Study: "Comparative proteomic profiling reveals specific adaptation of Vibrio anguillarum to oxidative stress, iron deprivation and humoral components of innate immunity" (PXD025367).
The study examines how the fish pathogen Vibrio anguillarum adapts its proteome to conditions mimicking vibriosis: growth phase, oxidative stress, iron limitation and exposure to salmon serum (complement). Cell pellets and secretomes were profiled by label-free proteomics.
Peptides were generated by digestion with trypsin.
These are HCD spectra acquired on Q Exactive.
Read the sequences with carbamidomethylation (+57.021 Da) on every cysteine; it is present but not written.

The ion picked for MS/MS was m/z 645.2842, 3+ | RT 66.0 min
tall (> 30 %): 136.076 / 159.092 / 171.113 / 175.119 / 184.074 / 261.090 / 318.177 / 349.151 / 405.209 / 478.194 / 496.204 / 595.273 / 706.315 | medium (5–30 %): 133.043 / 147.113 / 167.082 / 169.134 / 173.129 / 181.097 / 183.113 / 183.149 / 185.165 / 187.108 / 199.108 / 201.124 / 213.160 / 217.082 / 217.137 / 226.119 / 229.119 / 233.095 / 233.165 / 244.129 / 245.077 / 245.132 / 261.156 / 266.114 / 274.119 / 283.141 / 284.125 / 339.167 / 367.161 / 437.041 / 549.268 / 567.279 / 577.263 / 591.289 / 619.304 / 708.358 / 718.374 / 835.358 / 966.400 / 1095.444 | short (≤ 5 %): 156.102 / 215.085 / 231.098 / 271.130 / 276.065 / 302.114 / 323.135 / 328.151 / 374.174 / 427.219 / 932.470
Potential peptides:
1. [Gln->pyro-Glu]-QGPTEVLMEMEDWSGNK: confident
Elemental formula: C82H124N20O30S2; Monoisotopic mass: 1932.8234 Da; Mass error: +3.8 ppm; Bond coverage: 14 of 16; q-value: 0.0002; Neutral mass: 1932.831 Da; Order not fixed by the main ion series: Q1-P3
Peak labels: 147.113 is y1 | 159.092 is immonium W | 171.113 is int(PT-CO) | 181.097 is int(PT-H2O) | 185.165 is int(VL-CO) | 199.108 is int(PT) | 201.124 is int(EV-CO) | 213.160 is int(VL) | 217.082 is int(ED-CO) | 217.137 is int(LM-CO) | 229.119 is int(EV) | 231.098 is int(TE) | 233.095 is int(ME-CO) | 244.129 is y2-NH3 | 245.077 is int(ED) | 245.132 is int(LM) | 261.090 is int(ME) | 261.156 is y2 | 266.114 is b3 | 274.119 is int(WS) | 302.114 is int(DW) | 318.177 is y3 | 328.151 is int(PTE) | 339.167 is a4 | 349.151 is b4-H2O | 367.161 is b4 | 374.174 is int(LME) | 405.209 is y4 | 427.219 is int(PTEV) | 478.194 is b5-H2O | 496.204 is b5 | 567.279 is a6 | 577.263 is b6-H2O | 591.289 is y5 | 595.273 is b6 | 706.315 is y6 | 708.358 is b7 | 835.358 is y7 | 966.400 is y8 | 1095.444 is y9